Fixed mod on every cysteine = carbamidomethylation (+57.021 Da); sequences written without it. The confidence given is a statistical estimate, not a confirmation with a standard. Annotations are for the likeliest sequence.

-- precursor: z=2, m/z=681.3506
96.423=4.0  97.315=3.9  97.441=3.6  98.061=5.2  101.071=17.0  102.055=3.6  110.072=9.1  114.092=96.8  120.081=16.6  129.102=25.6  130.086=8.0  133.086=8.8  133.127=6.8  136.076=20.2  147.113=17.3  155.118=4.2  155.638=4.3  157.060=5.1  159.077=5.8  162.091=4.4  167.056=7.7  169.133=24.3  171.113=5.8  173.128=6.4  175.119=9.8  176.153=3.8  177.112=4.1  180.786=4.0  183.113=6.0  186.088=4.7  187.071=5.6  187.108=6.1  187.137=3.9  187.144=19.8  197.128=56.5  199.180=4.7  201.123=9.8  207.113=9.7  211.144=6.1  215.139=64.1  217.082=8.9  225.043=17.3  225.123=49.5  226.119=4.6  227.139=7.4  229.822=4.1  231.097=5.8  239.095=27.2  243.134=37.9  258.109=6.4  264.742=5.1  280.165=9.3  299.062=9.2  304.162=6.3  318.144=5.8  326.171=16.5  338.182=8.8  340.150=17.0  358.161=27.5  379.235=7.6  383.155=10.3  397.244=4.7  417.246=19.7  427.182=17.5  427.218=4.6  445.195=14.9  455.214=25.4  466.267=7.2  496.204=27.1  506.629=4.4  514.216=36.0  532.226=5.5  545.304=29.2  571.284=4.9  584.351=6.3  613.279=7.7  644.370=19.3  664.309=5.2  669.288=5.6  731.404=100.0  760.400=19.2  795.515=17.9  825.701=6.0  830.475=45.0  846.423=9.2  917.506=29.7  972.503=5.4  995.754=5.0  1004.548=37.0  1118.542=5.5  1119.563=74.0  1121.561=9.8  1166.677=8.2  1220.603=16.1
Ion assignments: y2 +RE at 304.162, y3 +L at 417.246, y4 +Q at 545.304, y5 +V at 644.370, y6 +S at 731.404, y7 +V at 830.475, y8 +S at 917.506, y10 +DS at 1119.563, y11 +T at 1220.603, b2 +[+42.0106]-VT at 243.134, b3 +D at 358.161, b4 +S at 445.195, b5 +S at 532.226, b2-18 at 225.123, b3-18 at 340.150, b4-18 at 427.182, b5-18 at 514.216, b6-18 at 613.279, a1 at 114.092, a2 at 215.139, int(SV) at 187.108, int(TD) at 217.082, imm Q at 101.071, imm E at 102.055
Peptide matches:
#1 [+42.0106]-VTDSSVSVQLRE [confident]
Calculated mass: 1360.6834 Da | Share of listed intensity explained: 51% | Species: Homo sapiens

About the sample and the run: Material from Homo sapiens was analysed. Experimental condition: strain: A549; material: cells; treatment: TNF-alpha; extract: FLAG-TNF receptor complex pull-down, in-gel digestion; method: SILAC labelling; fraction: 7. Frag. method: HCD.